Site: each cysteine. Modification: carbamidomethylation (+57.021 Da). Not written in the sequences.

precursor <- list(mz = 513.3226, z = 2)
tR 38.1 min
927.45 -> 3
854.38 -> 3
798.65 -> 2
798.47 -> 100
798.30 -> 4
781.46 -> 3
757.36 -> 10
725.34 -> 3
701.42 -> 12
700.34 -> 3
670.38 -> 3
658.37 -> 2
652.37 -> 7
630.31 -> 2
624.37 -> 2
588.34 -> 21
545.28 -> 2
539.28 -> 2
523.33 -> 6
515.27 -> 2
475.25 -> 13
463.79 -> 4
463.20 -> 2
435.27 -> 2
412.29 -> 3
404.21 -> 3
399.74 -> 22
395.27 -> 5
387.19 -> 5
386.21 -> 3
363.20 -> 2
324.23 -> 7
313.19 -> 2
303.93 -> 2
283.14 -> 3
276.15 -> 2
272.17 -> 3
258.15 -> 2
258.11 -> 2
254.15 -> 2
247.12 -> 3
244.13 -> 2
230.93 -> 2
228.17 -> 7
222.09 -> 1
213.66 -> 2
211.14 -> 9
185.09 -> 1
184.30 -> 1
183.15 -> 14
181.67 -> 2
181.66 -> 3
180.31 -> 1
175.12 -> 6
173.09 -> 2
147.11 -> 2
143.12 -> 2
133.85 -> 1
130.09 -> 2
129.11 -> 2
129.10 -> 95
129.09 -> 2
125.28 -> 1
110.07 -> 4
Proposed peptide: VKPLLAQEK, 0.99
PTMs: none
Elemental formula: C47H84N12O13
Theoretical neutral mass: 1024.6281 Da
Error: +2.5 ppm
Matched intensity: 74%
Cleavages seen: 8 of 8
Protein's organism: Mycobacterium tuberculosis
Precursor neutral mass: 1024.631 Da
Matched peaks:
| m/z | ion |
|---|---|
| 129.10 | y1-H2O |
| 130.09 | y1-NH3 |
| 147.11 | y1 |
| 211.14 | b2-NH3 |
| 228.17 | b2 |
| 258.11 | internal QE |
| 258.15 | y2-H2O |
| 276.15 | y2 |
| 313.19 | internal LAQ |
| 324.23 | internal PLL |
| 386.21 | y3-H2O |
| 387.19 | y3-NH3 |
| 395.27 | internal PLLA |
| 399.74 | y7++ |
| 404.21 | y3 |
| 463.79 | y8++ |
| 475.25 | y4 |
| 523.33 | internal PLLAQ |
| 588.34 | y5 |
| 652.37 | internal PLLAQE |
| 701.42 | y6 |
| 798.47 | y7 |

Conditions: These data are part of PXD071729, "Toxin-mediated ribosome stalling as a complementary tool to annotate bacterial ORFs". The sample analysed here came from Mycobacterium tuberculosis H37Rv. Enzymatic digestion was performed using trypsin. Source instrument: Orbitrap Eclipse.